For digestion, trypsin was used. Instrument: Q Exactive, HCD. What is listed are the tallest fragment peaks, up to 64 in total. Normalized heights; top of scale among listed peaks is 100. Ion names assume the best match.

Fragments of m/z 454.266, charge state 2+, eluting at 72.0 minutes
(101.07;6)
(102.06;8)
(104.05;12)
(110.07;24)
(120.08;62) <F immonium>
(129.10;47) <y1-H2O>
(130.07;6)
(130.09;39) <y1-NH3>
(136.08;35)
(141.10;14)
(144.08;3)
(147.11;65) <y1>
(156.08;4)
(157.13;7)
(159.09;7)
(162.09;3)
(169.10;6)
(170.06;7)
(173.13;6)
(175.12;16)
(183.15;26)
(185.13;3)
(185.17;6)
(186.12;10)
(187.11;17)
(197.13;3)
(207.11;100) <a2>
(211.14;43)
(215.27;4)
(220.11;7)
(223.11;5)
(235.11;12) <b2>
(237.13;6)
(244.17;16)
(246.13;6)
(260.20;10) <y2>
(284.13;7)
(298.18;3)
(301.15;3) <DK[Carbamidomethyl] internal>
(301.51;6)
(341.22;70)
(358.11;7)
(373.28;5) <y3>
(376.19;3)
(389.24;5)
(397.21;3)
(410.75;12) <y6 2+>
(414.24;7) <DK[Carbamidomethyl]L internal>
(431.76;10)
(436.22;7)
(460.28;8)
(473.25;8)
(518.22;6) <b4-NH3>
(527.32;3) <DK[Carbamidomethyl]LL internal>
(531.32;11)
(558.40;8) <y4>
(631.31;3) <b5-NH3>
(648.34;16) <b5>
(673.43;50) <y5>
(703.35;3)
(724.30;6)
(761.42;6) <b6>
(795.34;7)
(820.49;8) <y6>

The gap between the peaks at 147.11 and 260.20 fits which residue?
The two peaks differ by 113.09; this matches leucine or isoleucine (L/I), residue mass 113.08.

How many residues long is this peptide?
Its length is 7 residues.

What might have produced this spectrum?
SFDK[Carbamidomethyl]LLK - 0.90

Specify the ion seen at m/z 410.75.
The peak at m/z 410.75 belongs to y6 2+, i.e. the last 6 residues (FDKLLK), charge 2+.

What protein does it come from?
Programmed cell death protein 4 (PDCD4, Q98TX3, Gallus gallus), residues 237 to 243 (other genes whose proteins hold it: 28).

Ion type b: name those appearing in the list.
b2, b5 and b6.

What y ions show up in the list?
y1, y2, y3, y4, y5 and y6.